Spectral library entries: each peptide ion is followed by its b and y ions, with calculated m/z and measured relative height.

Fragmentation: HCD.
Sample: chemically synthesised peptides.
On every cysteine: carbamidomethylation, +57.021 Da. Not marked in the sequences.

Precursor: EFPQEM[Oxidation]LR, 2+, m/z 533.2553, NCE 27
(277.1183, 3%) "b2"
(288.2030, 1%) "y2"
(395.1998, 100%) "y6^2+"
(435.2384, 2%) "y3"
(468.7340, 2%) "y7^2+"
(564.2810, 6%) "y4"
(692.3396, 5%) "y5"
(789.3923, 23%) "y6"

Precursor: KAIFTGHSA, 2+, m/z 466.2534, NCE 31
(177.0870, 59%) "y2"
(200.1394, 33%) "b2"
(313.2234, 26%) "b3"
(314.1459, 54%) "y3"
(371.1674, 41%) "y4"
(378.2136, 33%) "b7^2+"
(421.7296, 15%) "b8^2+"
(460.2918, 13%) "b4"
(472.2150, 72%) "y5"
(618.3610, 49%) "b6"
(619.2834, 100%) "y6"
(732.3675, 92%) "y7"
(755.4199, 26%) "b7"
(803.4046, 85%) "y8"

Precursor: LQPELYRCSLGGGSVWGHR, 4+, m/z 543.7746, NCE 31
(175.1190, 21%) "y1"
(242.1499, 80%) "b2"
(278.1429, 14%) "y4^2+"
(312.1779, 10%) "y2"
(327.6772, 9%) "y5^2+"
(369.1993, 53%) "y3"
(371.1932, 6%) "y6^2+"
(399.7039, 7%) "y7^2+"
(428.2146, 7%) "y8^2+"
(456.7254, 18%) "y9^2+"
(531.2564, 2%) "y14^3+"
(555.2786, 94%) "y4"
(568.9511, 2%) "y15^3+"
(611.9653, 2%) "y16^3+"
(644.3162, 100%) "y17^3+"
(654.3470, 19%) "y5"
(659.3347, 2%) "b11^2+"
(714.8493, 11%) "y13^2+"
(741.3791, 13%) "y6"
(759.8721, 2%) "b14^2+"
(796.3810, 37%) "y14^2+"
(798.4006, 15%) "y7"
(852.9230, 83%) "y15^2+"
(855.4220, 18%) "y8"
(912.4435, 65%) "y9"
(917.4443, 62%) "y16^2+"
(1025.5276, 5%) "y10"

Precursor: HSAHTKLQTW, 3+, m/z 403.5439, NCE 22
(205.0972, 56%) "y1"
(217.1008, 16%) "b4^2+"
(225.0982, 6%) "b2"
(267.6246, 3%) "b5^2+"
(296.1353, 3%) "b3"
(306.1448, 22%) "y2"
(331.6721, 5%) "b6^2+"
(388.2141, 46%) "b7^2+"
(388.7187, 3%) "y6^2+"
(433.1942, 8%) "b4"
(452.2434, 25%) "b8^2+"
(502.7672, 100%) "b9^2+"
(534.2419, 5%) "b5"
(536.2827, 5%) "y9^2+"
(662.3369, 2%) "b6"
(675.3824, 4%) "y5"
(775.4210, 1%) "b7"
(776.4301, 8%) "y6"

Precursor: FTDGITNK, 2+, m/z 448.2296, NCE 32
(147.1128, 13%) "y1"
(249.1234, 27%) "b2"
(261.1557, 44%) "y2"
(362.2034, 74%) "y3"
(364.1503, 2%) "b3"
(374.6954, 1%) "y7^2+"
(421.1718, 3%) "b4"
(475.2875, 7%) "y4"
(532.3090, 57%) "y5"
(647.3359, 100%) "y6"
(748.3835, 67%) "y7"